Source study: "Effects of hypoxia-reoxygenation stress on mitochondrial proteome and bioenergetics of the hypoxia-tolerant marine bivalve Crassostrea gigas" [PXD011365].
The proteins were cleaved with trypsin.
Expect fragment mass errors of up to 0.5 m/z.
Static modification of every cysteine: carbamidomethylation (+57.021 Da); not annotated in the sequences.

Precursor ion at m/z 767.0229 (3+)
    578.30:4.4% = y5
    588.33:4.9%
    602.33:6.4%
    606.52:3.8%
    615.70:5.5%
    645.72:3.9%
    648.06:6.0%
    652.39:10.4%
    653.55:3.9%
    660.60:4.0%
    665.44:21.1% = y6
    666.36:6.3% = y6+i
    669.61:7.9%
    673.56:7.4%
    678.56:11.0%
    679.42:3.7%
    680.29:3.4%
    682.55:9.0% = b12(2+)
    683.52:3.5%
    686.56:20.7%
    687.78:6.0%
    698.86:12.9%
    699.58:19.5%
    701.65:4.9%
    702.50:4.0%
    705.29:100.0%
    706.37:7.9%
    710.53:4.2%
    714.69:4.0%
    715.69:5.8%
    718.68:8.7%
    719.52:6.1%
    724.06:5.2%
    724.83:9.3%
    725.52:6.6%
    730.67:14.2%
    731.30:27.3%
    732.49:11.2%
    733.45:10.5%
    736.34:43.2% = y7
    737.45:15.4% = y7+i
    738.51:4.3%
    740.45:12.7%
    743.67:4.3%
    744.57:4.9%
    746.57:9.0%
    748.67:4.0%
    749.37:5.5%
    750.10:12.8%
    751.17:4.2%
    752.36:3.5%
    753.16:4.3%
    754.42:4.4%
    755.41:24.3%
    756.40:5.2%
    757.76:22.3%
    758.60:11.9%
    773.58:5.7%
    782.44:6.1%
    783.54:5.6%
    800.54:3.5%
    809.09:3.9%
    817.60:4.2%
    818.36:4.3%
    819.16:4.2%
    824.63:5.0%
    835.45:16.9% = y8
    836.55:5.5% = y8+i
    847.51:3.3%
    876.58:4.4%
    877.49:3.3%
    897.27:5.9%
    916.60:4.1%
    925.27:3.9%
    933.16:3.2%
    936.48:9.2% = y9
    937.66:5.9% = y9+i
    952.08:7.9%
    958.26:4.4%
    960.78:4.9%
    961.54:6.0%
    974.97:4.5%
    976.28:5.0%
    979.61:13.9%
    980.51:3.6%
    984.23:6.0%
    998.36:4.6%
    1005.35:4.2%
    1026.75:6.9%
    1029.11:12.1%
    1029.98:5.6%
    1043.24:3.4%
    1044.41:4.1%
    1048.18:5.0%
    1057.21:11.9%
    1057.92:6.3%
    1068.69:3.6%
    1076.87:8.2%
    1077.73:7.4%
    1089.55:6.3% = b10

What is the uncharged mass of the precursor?
Result 2298.047 Da; calc: (m/z − 1.00728) × 3.

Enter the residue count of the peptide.
Peptide length = 21 residues.

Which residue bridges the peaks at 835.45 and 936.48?
That is a gap of 101.03, so it matches threonine (T) (residue mass 101.05).

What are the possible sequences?
ESTMVHGYALNCTVASQAMTK
Probability: 0.99
Other possibilities: -

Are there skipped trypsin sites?
Zero.

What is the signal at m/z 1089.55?
You are looking at b10 at m/z 1089.55, which corresponds to the first 10 residues (ESTMVHGYAL), charge 1+.